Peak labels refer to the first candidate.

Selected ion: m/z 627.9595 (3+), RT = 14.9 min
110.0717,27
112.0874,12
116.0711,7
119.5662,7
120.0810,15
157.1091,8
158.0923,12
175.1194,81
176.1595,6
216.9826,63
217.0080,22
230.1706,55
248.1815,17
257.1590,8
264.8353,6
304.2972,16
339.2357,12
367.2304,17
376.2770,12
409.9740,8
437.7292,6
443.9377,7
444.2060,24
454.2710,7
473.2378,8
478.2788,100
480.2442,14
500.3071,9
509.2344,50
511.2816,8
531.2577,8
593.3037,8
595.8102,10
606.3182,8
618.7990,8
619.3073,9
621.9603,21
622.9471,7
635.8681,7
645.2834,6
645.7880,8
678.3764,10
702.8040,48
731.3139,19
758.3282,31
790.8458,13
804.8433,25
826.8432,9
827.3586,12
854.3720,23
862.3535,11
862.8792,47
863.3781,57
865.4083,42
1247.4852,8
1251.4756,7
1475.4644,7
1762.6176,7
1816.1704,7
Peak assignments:
y1 +R: 175.1194
y4 +GFV: 478.2788
y5 +D: 593.3037
y8 +SAN: 865.4083
y15++: 758.3282
b1 +[TMT6plex]-H: 367.2304
b3 +SG: 511.2816
b8++: 509.2344
b11++ +SAN: 645.2834
b12++ +D: 702.8040
b13++ +G: 731.3139
b14++ +F: 804.8433
b15++ +V: 854.3720
y1-H2O: 157.1091
y1-NH3: 158.0923
y2-NH3: 257.1590
a1: 339.2357
parent-H2O+++: 621.9603
H immonium: 110.0717
R-NH3 immonium: 112.0874
F immonium: 120.0810
whole tag: 230.1706
b11++ 13C: 645.7880
Best match: [TMT6plex]-HSGPNSADSANDGFVR + a sodium ion in place of a proton (+21.982 Da) (site open)
Reliability: 0.90
Protein: Heterogeneous nuclear ribonucleoprotein F (Hnrnpf, Q794E4)
Taxon: Rattus norvegicus

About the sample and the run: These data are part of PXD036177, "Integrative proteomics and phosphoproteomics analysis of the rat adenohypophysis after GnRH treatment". The sample was prepared from Rattus norvegicus. Sample details: material: adenohypophysis; multiplexed conditions: negative control and GnRH (gonadorelin) treated. The protease here was trypsin. MS instrument: Q Exactive HF | fragmentation: HCD.